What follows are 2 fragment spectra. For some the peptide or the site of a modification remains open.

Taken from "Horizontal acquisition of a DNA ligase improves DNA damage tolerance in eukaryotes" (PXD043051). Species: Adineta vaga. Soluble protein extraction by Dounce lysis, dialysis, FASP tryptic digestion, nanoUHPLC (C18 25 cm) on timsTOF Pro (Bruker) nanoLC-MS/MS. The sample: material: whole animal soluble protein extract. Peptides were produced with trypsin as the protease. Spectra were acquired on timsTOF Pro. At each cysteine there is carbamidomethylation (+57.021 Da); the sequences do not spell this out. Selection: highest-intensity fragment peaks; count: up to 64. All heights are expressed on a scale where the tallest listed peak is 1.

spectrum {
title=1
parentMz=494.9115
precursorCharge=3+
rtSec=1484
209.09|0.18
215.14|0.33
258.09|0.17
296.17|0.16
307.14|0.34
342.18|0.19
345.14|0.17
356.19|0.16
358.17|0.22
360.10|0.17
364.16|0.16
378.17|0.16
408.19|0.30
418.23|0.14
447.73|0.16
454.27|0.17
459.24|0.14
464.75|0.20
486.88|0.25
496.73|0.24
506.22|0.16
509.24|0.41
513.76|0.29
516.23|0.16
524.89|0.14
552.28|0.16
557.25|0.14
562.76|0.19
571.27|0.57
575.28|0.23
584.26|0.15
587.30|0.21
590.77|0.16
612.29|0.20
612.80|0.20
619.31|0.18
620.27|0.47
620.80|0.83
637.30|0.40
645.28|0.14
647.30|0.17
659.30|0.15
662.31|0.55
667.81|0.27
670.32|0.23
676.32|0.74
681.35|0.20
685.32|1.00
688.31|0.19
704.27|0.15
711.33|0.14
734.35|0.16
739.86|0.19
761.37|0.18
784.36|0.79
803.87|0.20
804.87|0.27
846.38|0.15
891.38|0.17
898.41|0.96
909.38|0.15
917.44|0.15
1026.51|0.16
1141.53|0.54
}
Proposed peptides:
1. IEVDKNFQTTCK (75%)
2. something else (25%)
Fragment matches:
m/z 685.32: y11^2+
m/z 898.41: y7
m/z 620.80: y10^2+
m/z 784.36: y6
m/z 676.32: y11-18^2+
m/z 571.27: y9^2+
m/z 1141.53: y9
m/z 620.27: y5-17
m/z 509.24: y4
m/z 637.30: y5
m/z 307.14: y2
m/z 215.14: a2
m/z 408.19: y3
m/z 513.76: y8^2+
m/z 612.80: y10-17^2+ isotope
m/z 612.29: y10-17^2+
m/z 562.76: y9-17^2+
m/z 1026.51: y8

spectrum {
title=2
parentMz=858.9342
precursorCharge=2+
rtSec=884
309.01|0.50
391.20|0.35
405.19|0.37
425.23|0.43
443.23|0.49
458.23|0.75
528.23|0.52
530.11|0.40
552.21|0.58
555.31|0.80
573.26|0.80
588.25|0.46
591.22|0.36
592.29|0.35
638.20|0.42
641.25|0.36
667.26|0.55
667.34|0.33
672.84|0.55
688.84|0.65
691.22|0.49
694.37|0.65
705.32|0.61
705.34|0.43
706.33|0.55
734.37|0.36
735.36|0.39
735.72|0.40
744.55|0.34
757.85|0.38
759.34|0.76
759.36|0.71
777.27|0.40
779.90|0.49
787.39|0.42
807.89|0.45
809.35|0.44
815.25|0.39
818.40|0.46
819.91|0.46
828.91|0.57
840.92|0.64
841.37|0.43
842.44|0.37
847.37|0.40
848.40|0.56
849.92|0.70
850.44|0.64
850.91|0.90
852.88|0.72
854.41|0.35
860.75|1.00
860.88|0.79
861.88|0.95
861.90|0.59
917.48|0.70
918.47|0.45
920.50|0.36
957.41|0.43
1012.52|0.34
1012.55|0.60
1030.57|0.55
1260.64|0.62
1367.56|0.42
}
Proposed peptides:
1. GTGNKN(deam)NIVINSNTNR (60%)
2. GTGNKNN(deam)IVINSNTNR (30%)
Fragment matches (first sequence):
m/z 573.26: b6
m/z 458.23: b5
m/z 849.92: precursor-18^2+
m/z 917.48: y8
m/z 694.37: y12^2+
m/z 850.44: precursor-17^2+
m/z 1012.55: b10
m/z 706.33: b14-17^2+
m/z 1030.57: y9
m/z 779.90: y14^2+
m/z 818.40: y7
m/z 705.34: y6